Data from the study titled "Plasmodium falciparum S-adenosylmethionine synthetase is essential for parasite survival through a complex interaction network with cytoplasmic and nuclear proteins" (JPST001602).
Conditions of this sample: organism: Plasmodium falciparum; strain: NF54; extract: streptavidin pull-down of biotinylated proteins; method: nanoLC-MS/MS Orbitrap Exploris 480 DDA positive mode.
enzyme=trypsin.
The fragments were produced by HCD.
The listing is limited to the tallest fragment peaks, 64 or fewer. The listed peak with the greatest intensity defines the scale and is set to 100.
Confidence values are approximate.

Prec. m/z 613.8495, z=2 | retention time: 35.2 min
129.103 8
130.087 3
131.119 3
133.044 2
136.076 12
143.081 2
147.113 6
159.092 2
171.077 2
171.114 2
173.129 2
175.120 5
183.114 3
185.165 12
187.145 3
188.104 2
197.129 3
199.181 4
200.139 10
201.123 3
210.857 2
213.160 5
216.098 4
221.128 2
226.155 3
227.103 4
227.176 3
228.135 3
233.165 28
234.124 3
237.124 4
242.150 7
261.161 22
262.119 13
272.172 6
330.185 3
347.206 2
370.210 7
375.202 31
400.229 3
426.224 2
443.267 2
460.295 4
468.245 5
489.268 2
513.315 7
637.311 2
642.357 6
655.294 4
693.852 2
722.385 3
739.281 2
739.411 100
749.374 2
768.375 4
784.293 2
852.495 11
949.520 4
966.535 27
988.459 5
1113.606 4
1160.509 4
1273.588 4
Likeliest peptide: LFNLPEIQPR
Match confidence: 99%
Molecular formula: C57H91N15O15
Precursor error: +2.1 ppm
Cleavages seen: 9 of 9
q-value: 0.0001
Measured neutral mass: 1225.684 Da
Order taken from the database: none
Peak labels:
y1: 175.120
internal-NL-28: 200.139
internal-PE: 227.103
internal-NL: 228.135
a2: 233.165
internal-FN-28: 234.124
internal-IQ: 242.150
b2: 261.161
internal-FN: 262.119
y2: 272.172
a3: 347.206
y6^2: 370.210
b3: 375.202
y3: 400.229
internal-PEIQ: 468.245
y4: 513.315
y5: 642.357
y6-17: 722.385
y6: 739.411
y7: 852.495
y8-17: 949.520
y8: 966.535
y9: 1113.606
Looks chimeric with: VLLQILGDGYINDNHR [z=3] - b2 213.160, y3 426.224, y5 655.294, y6 768.375, y8 988.459, y10 1160.509, y11 1273.588